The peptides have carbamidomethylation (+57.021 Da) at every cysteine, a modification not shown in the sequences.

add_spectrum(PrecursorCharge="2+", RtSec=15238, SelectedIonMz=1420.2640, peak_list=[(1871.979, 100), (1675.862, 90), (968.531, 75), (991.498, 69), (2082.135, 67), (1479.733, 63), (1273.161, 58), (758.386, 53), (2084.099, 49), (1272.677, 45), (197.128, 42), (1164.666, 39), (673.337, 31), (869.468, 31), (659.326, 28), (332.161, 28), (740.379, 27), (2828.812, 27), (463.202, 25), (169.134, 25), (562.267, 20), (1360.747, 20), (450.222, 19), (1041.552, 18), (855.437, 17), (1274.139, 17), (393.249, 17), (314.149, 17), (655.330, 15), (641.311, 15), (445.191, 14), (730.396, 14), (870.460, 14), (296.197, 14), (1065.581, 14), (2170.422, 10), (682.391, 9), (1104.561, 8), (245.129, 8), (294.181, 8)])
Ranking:
#1 VPVPFSMPIPVPVPMFLPTTLESTDK	fairly confident
Elemental formula: C134H211N27O36S2
Theoretical neutral mass: 2838.4951 Da
Explained intensity: 78%
Bond coverage: 12 of 25
Source protein: Zinc finger MYM-type protein 3 (ZMYM3, Q14202)
Peaks accounted for:
a2+	169.134
b2+	197.128
int(PF)	245.129
int(PVP)	294.181
b3+	296.197
int(PFS-H2O)	314.149
int(PFS)	332.161
b4+	393.249
y4+	450.222
int(PFSM)	463.202
int(PVPFSM)	659.326
int(PFSMPI)	673.337
a7+	730.396
y13++	740.379
b7+	758.386
b8+	855.437
b9+	968.531
y9+	991.498
y19++	1041.552
b10+	1065.581
y10+	1104.561
b11+	1164.666
y23++	1272.677
b13+	1360.747
y13+	1479.733
y15+	1675.862
y17+	1871.979
y19+	2082.135

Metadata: Taxonomy: Homo sapiens. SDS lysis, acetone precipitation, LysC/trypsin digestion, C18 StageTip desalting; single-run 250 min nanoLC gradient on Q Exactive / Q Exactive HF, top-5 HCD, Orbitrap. Recorded for this sample: material: cell line; strain: IGROV1CP. Digest: trypsin. Fragmentation mode: HCD.